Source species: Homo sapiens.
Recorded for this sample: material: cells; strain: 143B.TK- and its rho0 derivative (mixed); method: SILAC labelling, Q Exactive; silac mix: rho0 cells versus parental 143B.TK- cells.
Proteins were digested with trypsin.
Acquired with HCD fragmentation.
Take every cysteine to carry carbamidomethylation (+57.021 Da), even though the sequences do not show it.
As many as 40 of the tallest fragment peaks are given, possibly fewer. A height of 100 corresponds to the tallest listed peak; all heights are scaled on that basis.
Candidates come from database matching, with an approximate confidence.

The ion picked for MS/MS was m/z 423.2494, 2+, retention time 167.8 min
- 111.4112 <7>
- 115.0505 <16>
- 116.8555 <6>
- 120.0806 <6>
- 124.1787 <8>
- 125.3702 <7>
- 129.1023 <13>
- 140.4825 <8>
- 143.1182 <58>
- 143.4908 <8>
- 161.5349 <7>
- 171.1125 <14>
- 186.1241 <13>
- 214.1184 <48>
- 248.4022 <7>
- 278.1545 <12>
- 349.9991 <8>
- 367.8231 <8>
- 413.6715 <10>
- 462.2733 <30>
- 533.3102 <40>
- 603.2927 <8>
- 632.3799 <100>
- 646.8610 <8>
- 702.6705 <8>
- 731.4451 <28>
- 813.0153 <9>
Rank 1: (carb)-AVVAALMK
Confidence: 0.99
Next best: none
Mods: carbamylation on the N-terminus; Formula: C37H68N10O10S; Calculated mass: 844.4841 Da; Mass error: +0.2 ppm; Share of listed intensity explained: 75%; Protein: Signal recognition particle receptor subunit alpha (SRPRA, P08240); Position in protein: 630-637; Precursor neutral mass: 844.484 Da; Order not shown by the fragments: A5-L6, M7-K8
Peak assignments:
632.3799 y6
143.1182 int VA-CO
214.1184 b2
533.3102 y5
462.2733 y4
731.4451 y7
115.0505 b1
171.1125 int VA
129.1023 y1-H2O
186.1241 a2
278.1545 y2